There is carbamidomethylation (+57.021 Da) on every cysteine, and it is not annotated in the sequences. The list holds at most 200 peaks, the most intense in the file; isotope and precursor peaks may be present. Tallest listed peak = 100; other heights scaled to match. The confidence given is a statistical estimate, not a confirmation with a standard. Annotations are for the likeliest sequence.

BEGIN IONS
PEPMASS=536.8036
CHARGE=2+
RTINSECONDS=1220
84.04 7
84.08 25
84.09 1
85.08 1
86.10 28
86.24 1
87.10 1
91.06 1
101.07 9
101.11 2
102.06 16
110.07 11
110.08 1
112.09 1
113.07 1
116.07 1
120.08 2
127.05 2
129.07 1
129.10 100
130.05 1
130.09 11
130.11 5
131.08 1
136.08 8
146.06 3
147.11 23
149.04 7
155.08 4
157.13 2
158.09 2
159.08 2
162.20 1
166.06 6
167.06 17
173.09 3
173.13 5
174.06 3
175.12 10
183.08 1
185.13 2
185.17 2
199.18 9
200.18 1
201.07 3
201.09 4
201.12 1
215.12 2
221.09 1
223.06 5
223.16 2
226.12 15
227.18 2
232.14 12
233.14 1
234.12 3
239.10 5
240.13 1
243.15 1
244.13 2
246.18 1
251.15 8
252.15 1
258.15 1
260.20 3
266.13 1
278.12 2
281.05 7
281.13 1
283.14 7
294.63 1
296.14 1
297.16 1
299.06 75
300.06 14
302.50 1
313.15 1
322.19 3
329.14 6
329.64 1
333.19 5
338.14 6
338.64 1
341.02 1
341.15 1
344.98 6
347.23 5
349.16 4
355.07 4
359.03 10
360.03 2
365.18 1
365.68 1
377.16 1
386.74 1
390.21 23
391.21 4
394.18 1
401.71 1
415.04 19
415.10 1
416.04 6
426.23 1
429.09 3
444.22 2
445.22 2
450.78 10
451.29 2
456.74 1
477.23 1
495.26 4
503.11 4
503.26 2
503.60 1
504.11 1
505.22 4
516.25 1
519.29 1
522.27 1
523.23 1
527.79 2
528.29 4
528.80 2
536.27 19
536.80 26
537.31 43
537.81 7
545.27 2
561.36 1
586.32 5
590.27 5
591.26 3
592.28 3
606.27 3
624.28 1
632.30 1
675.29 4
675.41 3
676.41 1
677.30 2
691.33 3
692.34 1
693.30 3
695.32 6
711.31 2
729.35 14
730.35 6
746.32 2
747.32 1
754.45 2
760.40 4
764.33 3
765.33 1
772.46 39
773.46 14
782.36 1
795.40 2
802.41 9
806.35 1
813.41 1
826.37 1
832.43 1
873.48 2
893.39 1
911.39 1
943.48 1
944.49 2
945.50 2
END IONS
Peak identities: y1 (147.11), y2 (260.20), y3 (347.23), y5 (561.36), y6 (675.41), y7 (772.46), y7 2+ (386.74), y8 2+ (450.78), b8 (813.41), y1-H2O (129.10), y1-NH3 (130.09), y7-H2O (754.45), b3-H2O (283.14), b8-H2O (795.40), precursor-H2O 2+ (527.79), precursor-NH3 2+ (528.29), precursor 2+ (536.80), imm K-NH3 (84.08), imm L/I (86.10), imm K (101.11), imm K-NH3 isotope (85.08), imm L/I isotope (87.10), y1-H2O isotope (130.11), y6 isotope (676.41), y7 isotope (773.46)
Hits: {"GDKPNTLSIK": "very high"}
Mods: none
Molecular formula: C46H81N13O16
Backbone bonds with an ion: 7 of 9
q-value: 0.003
From protein: leucine--tRNA ligase (A0A7M7Q8K4)
Position in protein: 619-628
Protein's organism: Nasonia vitripennis
Neutral mass: 1071.593 Da

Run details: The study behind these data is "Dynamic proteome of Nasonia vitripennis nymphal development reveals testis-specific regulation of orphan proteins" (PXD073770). The material is from Nasonia vitripennis. Protease: trypsin. The mass spectrometer used for acquisition was Q Exactive HF.